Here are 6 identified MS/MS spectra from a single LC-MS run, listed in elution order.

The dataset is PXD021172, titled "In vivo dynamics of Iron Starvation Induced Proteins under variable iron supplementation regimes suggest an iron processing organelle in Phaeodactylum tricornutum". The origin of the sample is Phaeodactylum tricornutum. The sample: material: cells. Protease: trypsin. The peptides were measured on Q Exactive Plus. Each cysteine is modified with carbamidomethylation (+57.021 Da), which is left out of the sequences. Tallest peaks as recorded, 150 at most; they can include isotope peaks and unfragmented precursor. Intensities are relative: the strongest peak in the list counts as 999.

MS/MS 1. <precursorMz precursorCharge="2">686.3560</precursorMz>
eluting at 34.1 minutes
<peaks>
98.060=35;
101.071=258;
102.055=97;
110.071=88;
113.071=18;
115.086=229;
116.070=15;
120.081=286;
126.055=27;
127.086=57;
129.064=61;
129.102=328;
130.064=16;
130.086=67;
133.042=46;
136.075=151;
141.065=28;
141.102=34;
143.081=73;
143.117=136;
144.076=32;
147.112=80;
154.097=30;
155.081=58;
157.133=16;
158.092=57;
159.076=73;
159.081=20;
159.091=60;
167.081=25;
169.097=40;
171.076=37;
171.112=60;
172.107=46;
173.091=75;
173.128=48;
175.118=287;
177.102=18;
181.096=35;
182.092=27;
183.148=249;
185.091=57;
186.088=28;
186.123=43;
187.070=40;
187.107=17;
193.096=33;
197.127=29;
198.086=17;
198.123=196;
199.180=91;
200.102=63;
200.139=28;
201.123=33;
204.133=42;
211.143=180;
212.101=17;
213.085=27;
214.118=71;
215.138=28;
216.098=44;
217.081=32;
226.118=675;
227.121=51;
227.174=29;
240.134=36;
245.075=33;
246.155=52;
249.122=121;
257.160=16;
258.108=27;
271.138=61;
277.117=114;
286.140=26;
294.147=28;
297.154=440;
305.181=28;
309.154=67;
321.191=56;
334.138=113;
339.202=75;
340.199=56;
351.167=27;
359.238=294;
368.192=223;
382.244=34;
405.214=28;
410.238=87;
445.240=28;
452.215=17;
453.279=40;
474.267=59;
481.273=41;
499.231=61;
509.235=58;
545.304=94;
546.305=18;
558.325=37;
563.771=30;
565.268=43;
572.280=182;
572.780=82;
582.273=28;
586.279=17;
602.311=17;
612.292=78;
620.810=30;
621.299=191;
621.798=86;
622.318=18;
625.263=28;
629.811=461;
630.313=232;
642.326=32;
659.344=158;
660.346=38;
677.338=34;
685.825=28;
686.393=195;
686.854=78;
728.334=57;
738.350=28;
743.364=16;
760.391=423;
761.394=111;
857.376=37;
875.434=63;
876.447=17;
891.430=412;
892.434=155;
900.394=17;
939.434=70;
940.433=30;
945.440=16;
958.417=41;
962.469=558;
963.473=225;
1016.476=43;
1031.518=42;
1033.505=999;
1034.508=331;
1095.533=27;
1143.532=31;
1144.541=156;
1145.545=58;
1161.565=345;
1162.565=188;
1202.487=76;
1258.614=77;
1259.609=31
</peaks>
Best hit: IPQAAMTNADLAR (prob. 0.99)
Labelled peaks: 175.118 is y1; 246.155 is y2; 359.238 is y3; 474.267 is y4; 545.304 is y5; 659.344 is y6; 760.391 is y7; 891.430 is y8; 962.469 is y9; 1033.505 is y10; 1161.565 is y11; 1258.614 is y12; 629.811 is y12(2+); 211.143 is b2; 339.202 is b3; 410.238 is b4; 481.273 is b5; 158.092 is y1-17; 743.364 is y7-17; 945.440 is y9-17; 1016.476 is y10-17; 1144.541 is y11-17; 572.280 is y11-18(2+); 620.810 is y12-18(2+); 621.299 is y12-17(2+); 321.191 is b3-18; 183.148 is a2; 382.244 is a4; 453.279 is a5; 115.086 is int AA-28; 143.081 is int AA; 159.076 is int AD-28; 172.107 is int QA-28; 186.088 is int NA; 187.070 is int AD; 198.086 is int TN-18; 198.123 is int PQ-28; 200.102 is int QA; 216.098 is int TN; 226.118 is int PQ; 271.138 is int QAA; 297.154 is int PQA; 368.192 is int PQAA; 499.231 is int PQAAM; 101.071 is imm. Q; 227.121 is int PQ iso1; 546.305 is y5 iso1; 572.780 is y11-18(2+) iso1; 621.798 is y12-17(2+) iso1; 630.313 is y12(2+) iso1; 660.346 is y6 iso1; 761.394 is y7 iso1; 892.434 is y8 iso1; 963.473 is y9 iso1; 1034.508 is y10 iso1; 1145.545 is y11-17 iso1; 1162.565 is y11 iso1; 1259.609 is y12 iso1

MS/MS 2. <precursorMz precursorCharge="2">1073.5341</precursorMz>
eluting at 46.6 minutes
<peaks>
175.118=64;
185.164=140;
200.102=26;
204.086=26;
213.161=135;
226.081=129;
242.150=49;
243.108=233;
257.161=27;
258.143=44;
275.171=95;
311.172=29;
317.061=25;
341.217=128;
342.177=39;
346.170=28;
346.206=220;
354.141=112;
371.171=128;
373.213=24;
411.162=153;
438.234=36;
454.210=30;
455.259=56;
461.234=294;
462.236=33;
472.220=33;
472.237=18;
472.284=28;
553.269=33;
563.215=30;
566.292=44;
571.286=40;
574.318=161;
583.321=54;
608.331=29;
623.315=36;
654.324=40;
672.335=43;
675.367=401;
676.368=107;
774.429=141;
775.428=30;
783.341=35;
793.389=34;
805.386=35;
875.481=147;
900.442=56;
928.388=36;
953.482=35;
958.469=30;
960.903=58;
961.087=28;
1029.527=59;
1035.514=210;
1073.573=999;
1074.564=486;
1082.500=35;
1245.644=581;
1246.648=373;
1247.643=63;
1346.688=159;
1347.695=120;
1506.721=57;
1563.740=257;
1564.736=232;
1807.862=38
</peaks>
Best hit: VLQNQGCTPLCTVTLDAQK (prob. 0.99)
Labelled peaks: 275.171 is y2; 346.206 is y3; 461.234 is y4; 574.318 is y5; 675.367 is y6; 774.429 is y7; 875.481 is y8; 1035.514 is y9; 1245.644 is y11; 1346.688 is y12; 1506.721 is y13; 1563.740 is y14; 213.161 is b2; 341.217 is b3; 455.259 is b4; 583.321 is b5; 257.161 is y2-18; 258.143 is y2-17; 438.234 is b4-17; 566.292 is b5-17; 623.315 is b6-17; 783.341 is b7-17; 185.164 is a2; 200.102 is int AQ; 242.150 is int LQ; 243.108 is int QN; 371.171 is int PLC; 472.220 is int CTPL; 571.286 is int PLCTV; 672.335 is int PLCTVT; 462.236 is y4 iso1; 676.368 is y6 iso1; 775.428 is y7 iso1; 1246.648 is y11 iso1; 1247.643 is y11 iso2; 1347.695 is y12 iso1; 1564.736 is y14 iso1

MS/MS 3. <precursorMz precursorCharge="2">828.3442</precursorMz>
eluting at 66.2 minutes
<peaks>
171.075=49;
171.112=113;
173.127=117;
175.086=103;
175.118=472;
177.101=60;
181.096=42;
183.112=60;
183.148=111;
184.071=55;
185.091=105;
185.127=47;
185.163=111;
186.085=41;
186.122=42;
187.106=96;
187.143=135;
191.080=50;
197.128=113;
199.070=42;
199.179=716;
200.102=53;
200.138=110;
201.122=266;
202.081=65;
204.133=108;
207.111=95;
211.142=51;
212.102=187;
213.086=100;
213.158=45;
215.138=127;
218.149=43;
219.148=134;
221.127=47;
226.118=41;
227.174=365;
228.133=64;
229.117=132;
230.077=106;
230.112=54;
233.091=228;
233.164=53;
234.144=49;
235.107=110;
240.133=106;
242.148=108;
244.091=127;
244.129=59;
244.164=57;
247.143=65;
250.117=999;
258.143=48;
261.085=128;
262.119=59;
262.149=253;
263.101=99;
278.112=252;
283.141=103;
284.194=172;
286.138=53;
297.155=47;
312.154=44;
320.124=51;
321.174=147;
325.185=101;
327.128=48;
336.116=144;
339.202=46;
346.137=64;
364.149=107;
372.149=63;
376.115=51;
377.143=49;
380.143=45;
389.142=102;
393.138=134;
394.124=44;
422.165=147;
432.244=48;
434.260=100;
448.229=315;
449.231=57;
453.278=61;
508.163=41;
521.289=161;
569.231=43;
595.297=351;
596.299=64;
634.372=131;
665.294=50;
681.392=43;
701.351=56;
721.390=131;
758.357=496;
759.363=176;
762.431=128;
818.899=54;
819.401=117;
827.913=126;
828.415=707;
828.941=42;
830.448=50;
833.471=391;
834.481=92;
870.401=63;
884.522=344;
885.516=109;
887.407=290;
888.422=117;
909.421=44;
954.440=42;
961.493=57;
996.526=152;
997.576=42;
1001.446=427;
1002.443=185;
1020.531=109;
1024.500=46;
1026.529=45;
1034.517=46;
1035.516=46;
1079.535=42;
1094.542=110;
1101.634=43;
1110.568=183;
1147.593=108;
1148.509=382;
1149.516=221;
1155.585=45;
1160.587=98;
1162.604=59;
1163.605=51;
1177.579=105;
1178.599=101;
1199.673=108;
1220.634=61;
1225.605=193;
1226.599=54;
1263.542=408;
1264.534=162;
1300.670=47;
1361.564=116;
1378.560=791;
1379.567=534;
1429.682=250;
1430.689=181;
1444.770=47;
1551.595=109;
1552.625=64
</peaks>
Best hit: NYDDFNEYFWSR (prob. 0.99)
Labelled peaks: 175.118 is y1; 262.149 is y2; 448.229 is y3; 595.297 is y4; 758.357 is y5; 887.407 is y6; 1001.446 is y7; 1148.509 is y8; 1263.542 is y9; 1378.560 is y10; 278.112 is b2; 393.138 is b3; 508.163 is b4; 261.085 is b2-17; 376.115 is b3-17; 250.117 is a2; 377.143 is int DFN; 394.124 is int YDD; 449.231 is y3 iso1; 596.299 is y4 iso1; 759.363 is y5 iso1; 1002.443 is y7 iso1; 1149.516 is y8 iso1; 1264.534 is y9 iso1; 1379.567 is y10 iso1
Apparently also in the isolation window: LLGFDNYAQLSLSSK, charge 2, m/z 828.43; its peaks: 227.174 is b2; 234.144 is y2; 284.194 is b3; 321.174 is y3; 434.260 is y4; 521.289 is y5; 634.372 is y6; 762.431 is y7; 833.471 is y8; 996.526 is y9; 1110.568 is y10; 1225.605 is y11; 1429.682 is y13

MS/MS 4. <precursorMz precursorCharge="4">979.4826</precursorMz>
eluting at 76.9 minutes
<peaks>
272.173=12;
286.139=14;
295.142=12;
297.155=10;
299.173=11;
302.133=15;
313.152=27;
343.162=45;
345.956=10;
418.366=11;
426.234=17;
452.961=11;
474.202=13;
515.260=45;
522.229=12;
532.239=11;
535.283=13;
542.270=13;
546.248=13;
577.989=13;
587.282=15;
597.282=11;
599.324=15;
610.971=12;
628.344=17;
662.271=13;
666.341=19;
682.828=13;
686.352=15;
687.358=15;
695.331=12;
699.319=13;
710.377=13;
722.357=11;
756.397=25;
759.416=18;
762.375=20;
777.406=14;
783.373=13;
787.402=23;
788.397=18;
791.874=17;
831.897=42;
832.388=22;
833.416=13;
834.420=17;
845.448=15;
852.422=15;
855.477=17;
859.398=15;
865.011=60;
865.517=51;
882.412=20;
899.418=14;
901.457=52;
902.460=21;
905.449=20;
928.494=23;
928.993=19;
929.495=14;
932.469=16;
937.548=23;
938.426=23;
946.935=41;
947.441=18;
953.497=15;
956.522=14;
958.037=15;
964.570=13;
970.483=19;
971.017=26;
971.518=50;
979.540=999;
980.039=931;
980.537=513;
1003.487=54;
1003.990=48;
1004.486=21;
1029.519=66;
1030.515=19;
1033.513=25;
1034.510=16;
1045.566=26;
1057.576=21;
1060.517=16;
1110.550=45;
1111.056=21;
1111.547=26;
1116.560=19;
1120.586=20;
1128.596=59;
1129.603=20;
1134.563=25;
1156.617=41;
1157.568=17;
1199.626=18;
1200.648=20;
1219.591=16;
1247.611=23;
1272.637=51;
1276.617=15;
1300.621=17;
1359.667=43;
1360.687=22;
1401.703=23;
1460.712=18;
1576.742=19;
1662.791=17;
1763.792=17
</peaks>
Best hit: NKQYLDAAETFTEALTLIETSDTSGSVQNTSSSLHR (prob. 0.99)
Labelled peaks: 599.324 is y5; 686.352 is y6; 787.402 is y7; 901.457 is y8; 1029.519 is y9; 515.260 is y9(2+); 1128.596 is y10; 1272.637 is y12; 1359.667 is y13; 1460.712 is y14; 1662.791 is y16; 831.897 is y16(2+); 1763.792 is y17; 882.412 is y17(2+); 946.935 is y18(2+); 1003.487 is y19(2+); 1110.550 is y21(2+); 762.375 is b6; 833.416 is b7; 1033.513 is b9; 1134.563 is b10; 791.874 is b14(2+); 1247.611 is b35(3+); 722.357 is y14-17(2+); 938.426 is y18-17(2+); 1116.560 is b10-18; 682.828 is b12-18(2+); 783.373 is b14-17(2+); 1219.591 is b22-17(2+); 902.460 is y8 iso1; 947.441 is y18(2+) iso1; 1003.990 is y19(2+) iso1; 1004.486 is y19(2+) iso2; 1030.515 is y9 iso1; 1034.510 is b9 iso1; 1111.056 is y21(2+) iso1; 1129.603 is y10 iso1

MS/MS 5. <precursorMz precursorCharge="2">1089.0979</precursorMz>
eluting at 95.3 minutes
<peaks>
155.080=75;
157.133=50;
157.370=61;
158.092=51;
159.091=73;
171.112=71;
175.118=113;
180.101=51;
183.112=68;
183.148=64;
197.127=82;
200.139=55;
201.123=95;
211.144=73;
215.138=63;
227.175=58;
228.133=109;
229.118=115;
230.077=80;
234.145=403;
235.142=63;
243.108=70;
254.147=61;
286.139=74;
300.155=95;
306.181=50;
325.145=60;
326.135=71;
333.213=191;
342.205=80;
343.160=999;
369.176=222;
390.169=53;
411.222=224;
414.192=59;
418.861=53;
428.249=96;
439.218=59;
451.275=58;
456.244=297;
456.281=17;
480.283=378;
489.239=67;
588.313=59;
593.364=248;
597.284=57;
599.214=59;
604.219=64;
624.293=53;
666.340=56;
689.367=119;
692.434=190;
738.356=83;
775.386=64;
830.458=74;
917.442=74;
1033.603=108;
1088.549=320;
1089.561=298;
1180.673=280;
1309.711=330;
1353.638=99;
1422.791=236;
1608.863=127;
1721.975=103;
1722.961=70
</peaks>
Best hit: LNDLLDALEFNQVVIFVSK (prob. 0.99)
Labelled peaks: 234.145 is y2; 333.213 is y3; 480.283 is y4; 593.364 is y5; 692.434 is y6; 1033.603 is y9; 1180.673 is y10; 1309.711 is y11; 1422.791 is y12; 1608.863 is y14; 228.133 is b2; 343.160 is b3; 456.244 is b4; 325.145 is b3-18; 326.135 is b3-17; 439.218 is b4-17; 666.340 is b6-18; 738.356 is b7-17; 200.139 is a2; 428.249 is a4; 201.123 is int DL-28; 227.175 is int LL; 229.118 is int DL; 230.077 is int ND; 243.108 is int NQ; 300.155 is int LDA; 342.205 is int DLL

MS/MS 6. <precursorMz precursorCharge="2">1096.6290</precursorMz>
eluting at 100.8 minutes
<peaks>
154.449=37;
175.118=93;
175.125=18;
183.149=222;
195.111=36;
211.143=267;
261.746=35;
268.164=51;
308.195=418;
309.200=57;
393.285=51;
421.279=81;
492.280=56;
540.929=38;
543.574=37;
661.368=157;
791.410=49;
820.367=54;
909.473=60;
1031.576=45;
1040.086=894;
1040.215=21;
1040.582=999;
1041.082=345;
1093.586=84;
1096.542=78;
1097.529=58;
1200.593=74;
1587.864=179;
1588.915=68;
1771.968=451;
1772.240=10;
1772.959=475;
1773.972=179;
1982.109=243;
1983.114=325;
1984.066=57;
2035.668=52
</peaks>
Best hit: IPPLPSPLGQVLATFPLFER (prob. 0.90)
Labelled peaks: 175.118 is y1; 661.368 is y5; 909.473 is y7; 1093.586 is y9; 1587.864 is y14; 1771.968 is y16; 1982.109 is y18; 1040.086 is y19(2+); 211.143 is b2; 308.195 is b3; 421.279 is b4; 791.410 is y6-17; 1031.576 is y19-17(2+); 183.149 is a2; 393.285 is a4; 195.111 is int PP; 268.164 is int PLG; 492.280 is int PPLPS; 309.200 is b3 iso1; 1040.582 is y19(2+) iso1; 1041.082 is y19(2+) iso2; 1772.959 is y16 iso1; 1773.972 is y16 iso2; 1983.114 is y18 iso1